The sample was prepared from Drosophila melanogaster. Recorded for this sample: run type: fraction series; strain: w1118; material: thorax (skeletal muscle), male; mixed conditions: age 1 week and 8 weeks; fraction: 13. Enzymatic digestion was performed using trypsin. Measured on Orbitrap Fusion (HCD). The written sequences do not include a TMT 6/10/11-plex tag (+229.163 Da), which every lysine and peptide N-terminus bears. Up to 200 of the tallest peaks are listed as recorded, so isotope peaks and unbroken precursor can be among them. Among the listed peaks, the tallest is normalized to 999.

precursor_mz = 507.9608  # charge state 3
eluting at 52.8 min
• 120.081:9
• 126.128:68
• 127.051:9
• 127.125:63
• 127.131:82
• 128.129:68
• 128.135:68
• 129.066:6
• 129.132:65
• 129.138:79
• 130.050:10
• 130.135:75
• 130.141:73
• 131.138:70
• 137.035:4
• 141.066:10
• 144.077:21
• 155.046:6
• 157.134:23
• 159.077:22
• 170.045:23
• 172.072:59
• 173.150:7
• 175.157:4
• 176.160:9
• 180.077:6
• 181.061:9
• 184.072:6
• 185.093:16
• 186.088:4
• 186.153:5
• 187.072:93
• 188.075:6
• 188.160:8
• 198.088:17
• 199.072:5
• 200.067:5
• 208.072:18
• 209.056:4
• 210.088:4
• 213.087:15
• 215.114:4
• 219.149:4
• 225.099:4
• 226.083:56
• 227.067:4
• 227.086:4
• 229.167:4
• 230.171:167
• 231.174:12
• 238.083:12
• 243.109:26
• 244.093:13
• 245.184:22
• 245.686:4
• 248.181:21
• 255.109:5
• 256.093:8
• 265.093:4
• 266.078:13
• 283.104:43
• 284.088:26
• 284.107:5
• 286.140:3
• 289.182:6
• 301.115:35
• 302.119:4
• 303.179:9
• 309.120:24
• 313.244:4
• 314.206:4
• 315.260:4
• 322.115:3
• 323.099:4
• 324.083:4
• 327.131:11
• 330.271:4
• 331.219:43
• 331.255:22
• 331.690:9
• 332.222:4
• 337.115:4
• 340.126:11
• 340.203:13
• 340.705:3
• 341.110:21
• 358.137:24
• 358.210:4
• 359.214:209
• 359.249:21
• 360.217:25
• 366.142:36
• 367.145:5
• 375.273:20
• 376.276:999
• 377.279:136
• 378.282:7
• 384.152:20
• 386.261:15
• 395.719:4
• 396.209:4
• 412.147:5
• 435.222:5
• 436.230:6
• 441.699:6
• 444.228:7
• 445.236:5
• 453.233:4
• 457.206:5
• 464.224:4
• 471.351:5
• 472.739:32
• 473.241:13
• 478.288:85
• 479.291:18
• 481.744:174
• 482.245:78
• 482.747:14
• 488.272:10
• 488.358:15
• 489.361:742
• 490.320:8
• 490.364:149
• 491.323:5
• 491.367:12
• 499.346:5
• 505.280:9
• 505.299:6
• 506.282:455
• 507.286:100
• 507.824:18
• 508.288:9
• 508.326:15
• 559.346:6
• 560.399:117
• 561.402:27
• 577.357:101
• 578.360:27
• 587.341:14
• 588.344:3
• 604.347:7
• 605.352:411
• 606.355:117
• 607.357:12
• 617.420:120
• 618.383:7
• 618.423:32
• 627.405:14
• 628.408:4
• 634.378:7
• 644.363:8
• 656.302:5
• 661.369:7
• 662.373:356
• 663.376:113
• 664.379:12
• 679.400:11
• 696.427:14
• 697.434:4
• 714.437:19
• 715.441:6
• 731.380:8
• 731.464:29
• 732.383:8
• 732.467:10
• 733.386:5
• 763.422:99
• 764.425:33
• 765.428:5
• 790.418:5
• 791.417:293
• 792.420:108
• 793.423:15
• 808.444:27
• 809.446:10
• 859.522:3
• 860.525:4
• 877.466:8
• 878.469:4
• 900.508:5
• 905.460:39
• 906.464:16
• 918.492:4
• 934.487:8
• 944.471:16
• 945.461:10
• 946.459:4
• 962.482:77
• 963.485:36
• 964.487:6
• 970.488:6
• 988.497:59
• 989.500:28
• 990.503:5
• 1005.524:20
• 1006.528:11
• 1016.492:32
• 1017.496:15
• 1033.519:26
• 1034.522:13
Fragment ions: 376.276: y1; 489.361: y2; 245.184: y2++; 560.399: y3; 617.420: y4; 731.464: y5; 359.214: b1; 506.282: b2; 605.352: b3; 662.373: b4; 791.417: b5; 905.460: b6; 962.482: b7; 1033.519: b8; 359.249: y1-NH3; 471.351: y2-H2O; 714.437: y5-NH3; 900.508: y7-NH3; 488.272: b2-H2O; 587.341: b3-H2O; 644.363: b4-H2O; 944.471: b7-H2O; 945.461: b7-NH3; 1016.492: b8-NH3; 331.219: a1; 478.288: a2; 577.357: a3; 634.378: a4; 763.422: a5; 877.466: a6; 934.487: a7; 1005.524: a8; 129.066: internal GA; 144.077: internal NG-CO; 159.077: internal GE-CO; 172.072: internal NG; 187.072: internal GE; 226.083: internal EN-H2O; 243.109: internal NGA; 244.093: internal EN; 283.104: internal GEN-H2O; 286.140: internal VGE; 301.115: internal GEN; 358.137: internal GENG; 120.081: immonium F; 230.171: tag ion; 126.128: reporter ion; 127.125: reporter ion; 127.131: reporter ion; 128.129: reporter ion; 128.135: reporter ion; 129.132: reporter ion; 129.138: reporter ion; 130.135: reporter ion; 130.141: reporter ion; 131.138: reporter ion; 188.075: internal GE 13C; 227.086: internal EN-H2O 13C; 231.174: tag ion 13C; 245.686: y2++ 13C; 284.107: internal GEN-H2O 13C; 302.119: internal GEN 13C; 332.222: a1 13C; 360.217: b1 13C; 377.279: y1 13C; 378.282: y1 13C2; 479.291: a2 13C; 490.364: y2 13C; 491.367: y2 13C2; 507.286: b2 13C; 508.288: b2 13C2; 561.402: y3 13C; 578.360: a3 13C; 588.344: b3-H2O 13C; 606.355: b3 13C; 607.357: b3 13C2; 618.423: y4 13C; 663.376: b4 13C; 664.379: b4 13C2; 715.441: y5-NH3 13C; 732.467: y5 13C; 764.425: a5 13C; 765.428: a5 13C2; 792.420: b5 13C; 793.423: b5 13C2; 878.469: a6 13C; 906.464: b6 13C; 946.459: b7-NH3 13C; 963.485: b7 13C; 964.487: b7 13C2; 1006.528: a8 13C; 1017.496: b8-NH3 13C; 1034.522: b8 13C
Sequence: EFVGENGAIK
Reliability: 99%
Lower-ranked matches: -
Chemical formula: C63[13C]8H114N14[15N]2O20
Matched intensity: 84%
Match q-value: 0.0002
Observed mass: 1520.861 Da
Residues the ladder does not order: none